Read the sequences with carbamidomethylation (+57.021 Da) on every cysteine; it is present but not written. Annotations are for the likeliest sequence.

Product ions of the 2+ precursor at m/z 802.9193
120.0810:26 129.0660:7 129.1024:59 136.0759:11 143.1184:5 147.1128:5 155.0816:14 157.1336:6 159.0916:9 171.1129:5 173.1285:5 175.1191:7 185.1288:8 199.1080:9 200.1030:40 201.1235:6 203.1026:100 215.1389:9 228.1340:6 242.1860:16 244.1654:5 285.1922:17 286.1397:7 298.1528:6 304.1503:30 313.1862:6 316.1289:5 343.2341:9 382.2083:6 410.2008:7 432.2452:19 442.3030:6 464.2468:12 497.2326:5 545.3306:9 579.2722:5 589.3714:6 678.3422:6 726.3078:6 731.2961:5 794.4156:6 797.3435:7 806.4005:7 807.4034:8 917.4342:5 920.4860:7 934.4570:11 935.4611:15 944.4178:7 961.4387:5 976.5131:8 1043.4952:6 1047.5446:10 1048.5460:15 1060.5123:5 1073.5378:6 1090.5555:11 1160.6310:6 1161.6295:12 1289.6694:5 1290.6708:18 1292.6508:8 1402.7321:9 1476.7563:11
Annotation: y2+ +PS = 203.1026; y3+ +T = 304.1503; y4+ +K = 432.2452; y5+ +L = 545.3306; y12+ = 1292.6508; y14+ +AL = 1476.7563; b2+ +AG = 129.0660; b3+ +A = 200.1030; b4+ +L = 313.1862; b10+ = 961.4387; b11+ +V = 1060.5123; b14+ +LKT = 1402.7321; y3-H2O+ = 286.1397; b5-NH3+ = 410.2008; b6-NH3+ = 497.2326; b8-NH3+ = 726.3078; b9-NH3+ = 797.3435; b10-NH3+ = 944.4178; a4+ = 285.1922; internal AL-CO = 157.1336; internal TP-CO = 171.1129; internal AL = 185.1288; internal TP = 199.1080; internal LN = 228.1340; internal LK = 242.1860; internal LKT = 343.2341; internal VLKT = 442.3030; imm. F = 120.0810
What it could be:
1. AGALNSNDAFVLKTPS (99%)
Modifications: none; Calculated mass: 1603.8206 Da; Error: +2.2 ppm; Matched intensity: 54%; Bond coverage: 8 of 15; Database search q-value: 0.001; Observed mass: 1603.824 Da; Termini: one end was not made by the enzyme; Order taken from the database: A1-G2, N5-F10, P15-S16

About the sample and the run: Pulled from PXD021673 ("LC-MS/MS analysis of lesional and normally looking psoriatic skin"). The biological source of the sample is Homo sapiens. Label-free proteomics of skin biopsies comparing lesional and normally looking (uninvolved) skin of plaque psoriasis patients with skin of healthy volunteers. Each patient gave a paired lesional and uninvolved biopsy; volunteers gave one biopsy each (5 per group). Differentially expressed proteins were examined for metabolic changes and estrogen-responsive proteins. Sample conditions: material: healthy skin; clinical group: healthy volunteer. Digested with trypsin. The fragmentation method was HCD, and the measurements were made on Q Exactive.